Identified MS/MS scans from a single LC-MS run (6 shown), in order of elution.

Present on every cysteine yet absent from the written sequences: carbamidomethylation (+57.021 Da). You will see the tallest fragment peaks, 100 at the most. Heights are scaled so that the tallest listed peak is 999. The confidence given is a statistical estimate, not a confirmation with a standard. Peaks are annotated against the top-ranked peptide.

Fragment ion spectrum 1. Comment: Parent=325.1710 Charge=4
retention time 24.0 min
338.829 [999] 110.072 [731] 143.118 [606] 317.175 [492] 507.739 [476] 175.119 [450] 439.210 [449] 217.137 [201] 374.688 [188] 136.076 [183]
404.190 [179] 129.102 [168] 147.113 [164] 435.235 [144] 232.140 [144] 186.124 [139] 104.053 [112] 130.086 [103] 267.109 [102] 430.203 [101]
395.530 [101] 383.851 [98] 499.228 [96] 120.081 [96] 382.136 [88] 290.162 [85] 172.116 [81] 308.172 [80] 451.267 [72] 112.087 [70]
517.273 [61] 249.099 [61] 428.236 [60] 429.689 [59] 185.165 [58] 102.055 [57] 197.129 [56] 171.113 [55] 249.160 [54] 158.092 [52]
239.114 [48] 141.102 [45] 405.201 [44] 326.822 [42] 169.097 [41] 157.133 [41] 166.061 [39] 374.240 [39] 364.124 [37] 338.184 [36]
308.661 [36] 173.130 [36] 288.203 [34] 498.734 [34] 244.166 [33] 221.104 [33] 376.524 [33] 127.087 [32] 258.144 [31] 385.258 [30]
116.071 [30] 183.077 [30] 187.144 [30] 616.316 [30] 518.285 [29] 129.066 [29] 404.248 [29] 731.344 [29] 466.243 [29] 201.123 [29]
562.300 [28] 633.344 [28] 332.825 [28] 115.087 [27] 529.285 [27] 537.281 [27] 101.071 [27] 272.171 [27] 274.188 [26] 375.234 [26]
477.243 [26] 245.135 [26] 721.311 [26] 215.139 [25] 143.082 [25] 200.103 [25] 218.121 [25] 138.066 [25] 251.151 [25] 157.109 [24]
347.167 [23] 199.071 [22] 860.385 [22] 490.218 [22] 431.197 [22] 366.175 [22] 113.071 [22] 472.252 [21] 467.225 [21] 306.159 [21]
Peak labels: 102.06 -> immonium E, 110.07 -> immonium H, 112.09 -> immonium R-NH3, 143.12 -> a2, 157.11 -> y1-H2O, 158.09 -> y1-NH3, 171.11 -> b2, 175.12 -> y1, 239.11 -> internal HE-CO, 249.10 -> internal HE-H2O, 251.15 -> internal IH, 267.11 -> internal HE, 308.17 -> y5-H2O^2, 308.66 -> y5-NH3^2, 317.18 -> y5^2, 338.83 -> y8^3, 364.12 -> internal HED-H2O, 366.18 -> y6-NH3^2, 374.69 -> y6^2, 376.52 -> y9^3, 382.14 -> internal HED, 395.53 -> y10^3, 428.24 -> y3-NH3, 430.20 -> y7-H2O^2, 439.21 -> y7^2, 498.73 -> y8-H2O^2, 499.23 -> y8-NH3^2, 507.74 -> y8^2, 529.29 -> y4-NH3, 616.32 -> y5-NH3, 633.34 -> y5, 731.34 -> y6-NH3, 860.39 -> y7-NH3
Proposed peptide: LGIHEDSTNRR - 90%

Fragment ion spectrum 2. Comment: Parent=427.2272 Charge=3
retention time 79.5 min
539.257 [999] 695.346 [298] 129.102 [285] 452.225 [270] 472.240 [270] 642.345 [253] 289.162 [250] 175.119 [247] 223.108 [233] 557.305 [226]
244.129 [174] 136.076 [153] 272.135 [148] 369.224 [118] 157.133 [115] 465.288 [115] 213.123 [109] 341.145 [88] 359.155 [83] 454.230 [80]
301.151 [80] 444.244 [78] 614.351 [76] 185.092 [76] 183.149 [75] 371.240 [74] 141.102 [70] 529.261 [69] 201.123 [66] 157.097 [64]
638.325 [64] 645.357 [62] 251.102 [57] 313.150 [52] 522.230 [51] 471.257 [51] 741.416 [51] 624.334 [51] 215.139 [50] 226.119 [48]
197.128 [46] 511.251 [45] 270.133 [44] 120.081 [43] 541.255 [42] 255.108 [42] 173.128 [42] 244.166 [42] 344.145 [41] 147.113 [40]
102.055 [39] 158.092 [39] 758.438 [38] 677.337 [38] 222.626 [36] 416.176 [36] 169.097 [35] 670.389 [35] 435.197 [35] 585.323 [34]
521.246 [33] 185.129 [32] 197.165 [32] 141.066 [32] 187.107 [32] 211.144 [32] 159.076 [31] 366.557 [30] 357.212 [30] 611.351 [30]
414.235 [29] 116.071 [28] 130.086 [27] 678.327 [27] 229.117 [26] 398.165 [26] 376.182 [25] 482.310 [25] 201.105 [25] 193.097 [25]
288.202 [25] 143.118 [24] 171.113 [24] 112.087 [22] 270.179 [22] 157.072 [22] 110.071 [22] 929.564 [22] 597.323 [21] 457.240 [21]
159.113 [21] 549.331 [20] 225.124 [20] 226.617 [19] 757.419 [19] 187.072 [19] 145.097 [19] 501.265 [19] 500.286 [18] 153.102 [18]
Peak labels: 112.09 -> immonium R-NH3, 129.10 -> internal GV-CO, 136.08 -> immonium Y, 143.12 -> internal LG-CO, 157.10 -> internal GV, 158.09 -> y1-NH3, 159.11 -> internal VS-CO, 169.10 -> internal VS-H2O, 171.11 -> internal LG, 175.12 -> y1, 187.11 -> internal VS, 201.12 -> internal DI-CO, 223.11 -> internal SY-CO, 226.12 -> b2-H2O, 226.62 -> y3^2, 229.12 -> internal DI, 244.13 -> b2, 251.10 -> internal SY, 270.13 -> y4^2, 270.18 -> internal LGV, 272.14 -> y2-NH3, 289.16 -> y2, 341.15 -> b3-H2O, 344.15 -> internal DDI, 357.21 -> internal LGVS, 359.16 -> b3, 435.20 -> y3-NH3, 444.24 -> a4, 452.23 -> y3, 454.23 -> b4-H2O, 472.24 -> b4, 521.25 -> y4-H2O, 522.23 -> y4-NH3, 539.26 -> y4, 585.32 -> b5, 614.35 -> a6, 624.33 -> b6-H2O, 638.33 -> y5, 642.35 -> b6, 677.34 -> y6-H2O, 695.35 -> y6, 741.42 -> b7
Proposed peptide: KDDILGVSYNR - 99%

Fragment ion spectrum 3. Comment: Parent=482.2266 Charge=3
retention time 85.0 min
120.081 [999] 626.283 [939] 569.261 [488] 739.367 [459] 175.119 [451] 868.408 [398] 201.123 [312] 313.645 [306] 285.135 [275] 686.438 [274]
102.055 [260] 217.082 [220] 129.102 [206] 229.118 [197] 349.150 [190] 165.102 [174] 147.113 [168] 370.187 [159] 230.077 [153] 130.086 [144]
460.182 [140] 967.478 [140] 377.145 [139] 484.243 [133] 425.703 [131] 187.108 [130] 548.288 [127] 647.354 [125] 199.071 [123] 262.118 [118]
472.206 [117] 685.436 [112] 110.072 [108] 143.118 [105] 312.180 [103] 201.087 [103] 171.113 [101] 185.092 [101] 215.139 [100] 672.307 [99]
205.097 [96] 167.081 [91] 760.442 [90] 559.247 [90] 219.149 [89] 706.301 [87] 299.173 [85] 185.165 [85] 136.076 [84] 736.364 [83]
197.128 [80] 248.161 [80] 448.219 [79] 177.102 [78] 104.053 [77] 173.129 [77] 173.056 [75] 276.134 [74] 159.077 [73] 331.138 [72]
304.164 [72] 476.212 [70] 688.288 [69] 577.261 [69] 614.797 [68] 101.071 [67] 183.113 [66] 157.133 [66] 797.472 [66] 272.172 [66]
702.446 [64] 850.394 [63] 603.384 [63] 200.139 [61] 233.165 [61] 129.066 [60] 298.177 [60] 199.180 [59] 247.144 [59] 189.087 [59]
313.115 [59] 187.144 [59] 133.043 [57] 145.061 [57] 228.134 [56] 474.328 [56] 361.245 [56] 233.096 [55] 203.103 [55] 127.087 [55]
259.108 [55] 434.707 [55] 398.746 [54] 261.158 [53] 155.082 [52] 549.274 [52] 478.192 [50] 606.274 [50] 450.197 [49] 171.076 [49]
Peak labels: 102.06 -> immonium E, 110.07 -> immonium H, 120.08 -> immonium F, 127.09 -> internal GP-CO, 133.04 -> immonium C(cam), 143.12 -> internal LG-CO, 145.06 -> internal N(deam)G-CO, 155.08 -> internal GP, 171.11 -> internal LG, 173.06 -> internal N(deam)G, 175.12 -> y1, 177.10 -> internal GF-CO, 189.09 -> a2, 199.07 -> b2-H2O, 201.12 -> internal VE-CO, 205.10 -> internal GF, 217.08 -> b2, 219.15 -> internal FV-CO, 229.12 -> internal VE, 230.08 -> internal N(deam)GG, 247.14 -> internal FV, 262.12 -> internal GGF, 285.14 -> y4^2, 304.16 -> internal GFV, 312.18 -> y2, 313.12 -> b4-H2O, 313.65 -> y5^2, 370.19 -> y6^2, 377.15 -> internal N(deam)GGF, 425.70 -> y7-H2O^2, 434.71 -> y7^2, 450.20 -> a5, 460.18 -> b5-H2O, 472.21 -> y3, 478.19 -> b5, 484.24 -> y8^2, 559.25 -> b6-H2O, 569.26 -> y4, 577.26 -> b6, 614.80 -> y11^2, 626.28 -> y5, 672.31 -> y12^2, 688.29 -> b7-H2O, 706.30 -> b7, 739.37 -> y6, 850.39 -> y7-H2O, 868.41 -> y7, 967.48 -> y8
Proposed peptide: TN(deam)GGFVELGPCHR - 99%

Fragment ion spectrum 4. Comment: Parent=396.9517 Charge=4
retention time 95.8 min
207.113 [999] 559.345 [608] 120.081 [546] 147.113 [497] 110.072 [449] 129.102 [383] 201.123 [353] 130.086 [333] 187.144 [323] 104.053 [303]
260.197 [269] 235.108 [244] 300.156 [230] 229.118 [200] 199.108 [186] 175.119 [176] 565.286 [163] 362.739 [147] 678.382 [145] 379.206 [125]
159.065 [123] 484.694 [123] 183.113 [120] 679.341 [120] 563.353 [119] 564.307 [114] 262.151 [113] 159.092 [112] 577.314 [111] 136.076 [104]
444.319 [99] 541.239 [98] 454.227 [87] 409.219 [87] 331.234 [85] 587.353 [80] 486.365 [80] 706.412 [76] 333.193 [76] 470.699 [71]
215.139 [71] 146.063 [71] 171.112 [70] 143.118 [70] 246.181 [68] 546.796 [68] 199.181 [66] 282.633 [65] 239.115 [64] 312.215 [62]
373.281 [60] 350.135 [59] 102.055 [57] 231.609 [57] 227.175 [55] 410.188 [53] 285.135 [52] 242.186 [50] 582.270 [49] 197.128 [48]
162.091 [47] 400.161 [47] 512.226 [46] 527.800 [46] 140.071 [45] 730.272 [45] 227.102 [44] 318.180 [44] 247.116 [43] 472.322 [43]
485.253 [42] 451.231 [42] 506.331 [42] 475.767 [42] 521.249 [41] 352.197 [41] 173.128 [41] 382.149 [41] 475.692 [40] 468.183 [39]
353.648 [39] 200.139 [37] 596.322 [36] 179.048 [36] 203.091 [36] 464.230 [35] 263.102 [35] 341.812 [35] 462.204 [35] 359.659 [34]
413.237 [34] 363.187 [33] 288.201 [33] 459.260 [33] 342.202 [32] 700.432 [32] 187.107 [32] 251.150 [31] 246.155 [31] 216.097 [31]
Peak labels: 104.05 -> immonium M, 110.07 -> immonium H, 120.08 -> immonium F, 129.10 -> y1-H2O, 130.09 -> y1-NH3, 147.11 -> y1, 187.14 -> y3^2, 242.19 -> y2-H2O, 260.20 -> y2, 312.22 -> y5^2, 352.20 -> y9^3, 362.74 -> y6^2, 373.28 -> y3, 400.16 -> internal DFH, 468.18 -> internal HSQD, 475.77 -> y8-NH3^2, 485.25 -> y12^3, 486.37 -> y4, 527.80 -> y9^2, 596.32 -> y10^2
Proposed peptide: MDFHSQDTHLILK - 99%

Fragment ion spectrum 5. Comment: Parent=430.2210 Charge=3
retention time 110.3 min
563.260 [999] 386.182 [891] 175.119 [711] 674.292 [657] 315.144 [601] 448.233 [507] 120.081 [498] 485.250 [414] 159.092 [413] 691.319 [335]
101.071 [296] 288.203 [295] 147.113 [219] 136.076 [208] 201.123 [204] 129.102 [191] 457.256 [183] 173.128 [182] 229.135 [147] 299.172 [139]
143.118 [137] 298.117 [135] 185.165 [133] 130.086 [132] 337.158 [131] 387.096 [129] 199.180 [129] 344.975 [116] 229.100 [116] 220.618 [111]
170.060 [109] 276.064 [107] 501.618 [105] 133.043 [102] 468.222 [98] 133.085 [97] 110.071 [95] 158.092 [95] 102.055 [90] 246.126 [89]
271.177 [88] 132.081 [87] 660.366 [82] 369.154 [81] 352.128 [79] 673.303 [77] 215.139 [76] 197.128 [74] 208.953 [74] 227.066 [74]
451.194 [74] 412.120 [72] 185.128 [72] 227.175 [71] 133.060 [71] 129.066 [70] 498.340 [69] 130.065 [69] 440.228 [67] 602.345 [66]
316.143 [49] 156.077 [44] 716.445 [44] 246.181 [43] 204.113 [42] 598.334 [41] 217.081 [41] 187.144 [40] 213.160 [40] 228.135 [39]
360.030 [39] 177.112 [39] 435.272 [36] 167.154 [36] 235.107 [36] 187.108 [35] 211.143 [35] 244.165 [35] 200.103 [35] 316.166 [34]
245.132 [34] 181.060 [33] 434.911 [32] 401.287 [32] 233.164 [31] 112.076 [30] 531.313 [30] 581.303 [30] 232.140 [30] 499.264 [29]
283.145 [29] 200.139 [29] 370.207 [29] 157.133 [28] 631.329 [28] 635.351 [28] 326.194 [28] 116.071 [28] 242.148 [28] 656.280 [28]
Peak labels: 101.07 -> immonium Q, 133.04 -> immonium C(cam), 158.09 -> y1-NH3, 159.09 -> immonium W, 175.12 -> y1, 185.17 -> internal VL-CO, 200.10 -> internal QA, 213.16 -> internal VL, 242.15 -> internal LQ, 271.18 -> y2-NH3, 276.06 -> internal DC, 288.20 -> y2, 298.12 -> b2-NH3, 299.17 -> internal QAV, 315.14 -> b2, 337.16 -> y5-H2O^2, 369.15 -> b3-NH3, 386.18 -> b3, 448.23 -> y3, 457.26 -> a4, 468.22 -> b4-NH3, 485.25 -> b4, 563.26 -> y4, 581.30 -> b5-NH3, 598.33 -> b5, 673.30 -> y5-H2O, 674.29 -> y5-NH3, 691.32 -> y5
Proposed peptide: WQAVLQDCIR - 99%

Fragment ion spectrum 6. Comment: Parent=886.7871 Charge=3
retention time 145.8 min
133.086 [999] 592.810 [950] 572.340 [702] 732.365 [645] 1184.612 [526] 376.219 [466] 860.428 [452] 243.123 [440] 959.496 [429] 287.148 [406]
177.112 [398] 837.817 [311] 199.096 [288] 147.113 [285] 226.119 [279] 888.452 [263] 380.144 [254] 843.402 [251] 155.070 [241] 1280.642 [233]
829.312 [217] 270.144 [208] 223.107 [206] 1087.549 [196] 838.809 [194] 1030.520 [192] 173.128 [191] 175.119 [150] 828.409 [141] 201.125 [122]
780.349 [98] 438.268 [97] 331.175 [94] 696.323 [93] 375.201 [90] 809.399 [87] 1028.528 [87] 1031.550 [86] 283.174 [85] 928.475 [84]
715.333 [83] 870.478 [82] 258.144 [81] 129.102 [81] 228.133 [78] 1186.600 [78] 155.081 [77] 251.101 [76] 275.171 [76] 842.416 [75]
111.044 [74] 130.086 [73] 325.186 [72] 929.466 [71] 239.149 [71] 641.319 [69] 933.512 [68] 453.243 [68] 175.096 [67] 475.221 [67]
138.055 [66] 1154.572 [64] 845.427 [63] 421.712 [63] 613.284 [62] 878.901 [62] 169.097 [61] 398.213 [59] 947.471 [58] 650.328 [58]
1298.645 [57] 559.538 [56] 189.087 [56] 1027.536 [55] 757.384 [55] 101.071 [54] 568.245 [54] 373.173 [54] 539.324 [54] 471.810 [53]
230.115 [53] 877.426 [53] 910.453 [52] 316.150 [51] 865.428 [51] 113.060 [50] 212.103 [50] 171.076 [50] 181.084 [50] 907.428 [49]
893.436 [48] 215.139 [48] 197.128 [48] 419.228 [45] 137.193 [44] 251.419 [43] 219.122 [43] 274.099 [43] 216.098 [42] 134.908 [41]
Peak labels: 101.07 -> immonium Q, 129.10 -> y1-H2O, 130.09 -> y1-NH3, 147.11 -> y1, 155.08 -> internal PG, 171.08 -> b2-H2O, 173.13 -> internal TV-CO, 189.09 -> b2, 197.13 -> internal PV, 201.13 -> internal TV, 212.10 -> internal NP, 215.14 -> internal LT, 216.10 -> internal TN, 226.12 -> internal PGA, 228.13 -> internal VQ, 230.12 -> internal TQ, 258.14 -> y2-NH3, 275.17 -> y2, 316.15 -> internal SID, 325.19 -> internal PGAV, 373.17 -> b4-H2O, 376.22 -> y3, 421.71 -> y7-H2O^2, 453.24 -> internal PGAVQ, 572.34 -> y5, 592.81 -> y11^2, 641.32 -> y12-NH3^2, 715.33 -> b8-NH3, 732.37 -> b8, 828.41 -> b9-NH3, 842.42 -> y7-H2O, 843.40 -> y7-NH3, 845.43 -> b9, 860.43 -> y7, 928.48 -> b10-H2O, 929.47 -> b10-NH3, 959.50 -> y8, 1027.54 -> b11-H2O, 1028.53 -> b11-NH3, 1030.52 -> y9, 1087.55 -> y10, 1184.61 -> y11, 1280.64 -> y12-H2O, 1298.65 -> y12
Proposed peptide: TSTTNGGILTVSIDNPGAVQCPVTQK - 99%

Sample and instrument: The sample analysed here came from Homo sapiens. Protease for the digest: trypsin. Fragmented by HCD.